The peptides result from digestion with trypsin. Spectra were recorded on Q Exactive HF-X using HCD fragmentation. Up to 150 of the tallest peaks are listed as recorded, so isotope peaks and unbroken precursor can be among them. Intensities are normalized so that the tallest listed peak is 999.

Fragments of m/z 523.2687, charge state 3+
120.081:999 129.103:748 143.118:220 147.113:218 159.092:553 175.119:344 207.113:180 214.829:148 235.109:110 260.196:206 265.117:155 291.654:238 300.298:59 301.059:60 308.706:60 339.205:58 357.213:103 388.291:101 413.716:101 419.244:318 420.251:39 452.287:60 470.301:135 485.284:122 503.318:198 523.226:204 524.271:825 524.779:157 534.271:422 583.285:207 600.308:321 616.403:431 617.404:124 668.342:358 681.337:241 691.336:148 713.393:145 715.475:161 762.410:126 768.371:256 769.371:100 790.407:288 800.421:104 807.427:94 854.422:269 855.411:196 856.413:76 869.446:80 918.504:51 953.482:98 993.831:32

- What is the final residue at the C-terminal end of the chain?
  Arginine (R).

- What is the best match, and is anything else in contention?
  QLRSDLSSFDMLR
Chance of being right: 99%

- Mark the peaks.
  120.081 = imm(F), 175.119 = y1, 207.113 = int SF-CO, 235.109 = int SF, 291.654 = b5-H2O^2, 419.244 = y3, 420.251 = y3+i, 485.284 = b4, 534.271 = y4, 583.285 = b5-NH3, 600.308 = b5, 681.337 = y5, 713.393 = b6, 768.371 = y6, 769.371 = y6+i, 800.421 = b7, 855.411 = y7, 856.413 = y7+i, 869.446 = b8-H2O